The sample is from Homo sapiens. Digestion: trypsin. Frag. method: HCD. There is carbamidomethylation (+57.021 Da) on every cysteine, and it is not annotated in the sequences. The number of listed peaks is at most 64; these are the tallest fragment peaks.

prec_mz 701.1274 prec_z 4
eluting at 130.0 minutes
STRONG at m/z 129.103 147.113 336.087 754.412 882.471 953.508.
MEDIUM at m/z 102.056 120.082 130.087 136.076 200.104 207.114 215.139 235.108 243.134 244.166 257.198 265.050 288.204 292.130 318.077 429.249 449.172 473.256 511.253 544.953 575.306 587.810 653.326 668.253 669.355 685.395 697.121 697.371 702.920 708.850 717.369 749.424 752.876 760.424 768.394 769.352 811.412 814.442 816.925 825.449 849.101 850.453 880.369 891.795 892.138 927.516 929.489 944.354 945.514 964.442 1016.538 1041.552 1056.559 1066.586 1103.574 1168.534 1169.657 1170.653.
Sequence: KKLEGELEELKAQMASAGQGKEEAVK (99%)
Mods: none | Protein match: Myosin-14 (MYH14, Q7Z406) | Protein's organism: Homo sapiens | Neutral mass: 2800.480 Da | Stretches of unproven order: G5-E6, L7-E8, G18-Q19, G20-K21, E22-V25
What each peak is: [(147.11, "y1"), (575.31, "y5"), (760.42, "y7"), (945.51, "y9"), (473.26, "y9(2+)"), (1016.54, "y10"), (1103.57, "y11"), (587.81, "y12(2+)"), (653.33, "y13(2+)"), (717.37, "y14(2+)"), (752.88, "y15(2+)"), (816.93, "y16(2+)"), (544.95, "y16(3+)"), (768.39, "y22(3+)"), (811.41, "y23(3+)"), (849.10, "y24(3+)"), (891.80, "y25(3+)"), (257.20, "b2"), (129.10, "b2(2+)"), (685.40, "b6"), (927.52, "b8"), (1056.56, "b9"), (1169.66, "b10"), (814.44, "b14(2+)"), (130.09, "y1-NH3"), (708.85, "y14-NH3(2+)"), (200.10, "internal AQ"), (215.14, "internal LE-CO"), (243.13, "internal LE"), (102.06, "imm E"), (1170.65, "b10 M+1")]